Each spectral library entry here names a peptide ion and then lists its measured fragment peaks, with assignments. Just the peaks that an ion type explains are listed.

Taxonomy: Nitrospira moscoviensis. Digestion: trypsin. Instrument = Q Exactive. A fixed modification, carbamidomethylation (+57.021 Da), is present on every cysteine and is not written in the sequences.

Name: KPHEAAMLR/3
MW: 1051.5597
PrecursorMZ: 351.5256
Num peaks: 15
84.045 110 Imm-E-H2O
84.081 999 Imm-K-NH3
86.097 551 Imm-L/I
102.055 182 Imm-E
104.053 67 Imm-M
110.071 452 Imm-H
112.087 85 Imm-R-NH3
175.118 241 y1
226.153 64 b2
288.202 152 y2
414.208 89 y7++
419.246 101 y3
490.275 84 y4
561.313 124 y5
690.349 121 y6
How sure: 99%

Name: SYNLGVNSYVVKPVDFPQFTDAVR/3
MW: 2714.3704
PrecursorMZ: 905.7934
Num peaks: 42
197.127 32 PV internal
200.138 164 NL-CO internal
202.082 53 NS internal
223.106 766 a2
226.117 70 PQ internal
228.133 134 NL internal
228.169 85 VK internal
251.101 355 b2
263.138 51 YV internal
278.112 81 YN internal
285.154 72 NLG internal
312.154 77 PVD internal
337.148 90 a3
345.223 229 y3
347.135 67 b3-H2O
350.169 83 SYV internal
358.172 36 GVNS internal
365.144 487 b3
459.224 53 PVDF internal
464.212 171 VNSY internal
467.241 59 y8++
478.229 33 b4
517.244 36 b5-H2O
518.228 38 b5-NH3
535.253 29 b5
561.297 70 y5
617.296 42 b6-NH3
696.350 48 y12++
708.362 103 y6
760.397 118 y13++
836.423 62 y7
933.473 340 y8
1041.539 46 y18++
1080.541 392 y9
1119.577 107 y20++
1195.565 94 y10
1294.621 42 y11
1374.664 28 y12-NH3
1391.689 999 y12
1519.780 208 y13
1618.854 123 y14
1717.925 58 y15
How sure: 99%

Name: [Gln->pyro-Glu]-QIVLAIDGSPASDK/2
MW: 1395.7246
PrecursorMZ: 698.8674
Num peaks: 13
129.102 174 y1-H2O
296.195 155 a3
324.190 999 b3
349.169 313 y3
371.154 242 PASD internal
409.279 156 a4
437.273 925 b4
508.306 188 b5
517.259 913 y5
661.312 494 y7
776.340 744 y8
889.413 458 y9
960.454 238 y10
How sure: 99%

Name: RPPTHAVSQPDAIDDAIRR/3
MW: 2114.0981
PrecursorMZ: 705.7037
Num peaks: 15
157.107 176 y1-H2O
158.091 167 y1-NH3
175.118 917 y1
258.174 609 y4++
284.120 119 PDA internal
295.164 187 b5++
315.687 533 y5++
330.680 360 b6++
380.216 188 b7++
414.725 159 b8-H2O++
465.260 999 y8++
571.301 308 y10++
700.029 510 parent-NH3+++
974.511 175 b9
980.001 358 y18++
How sure: 99%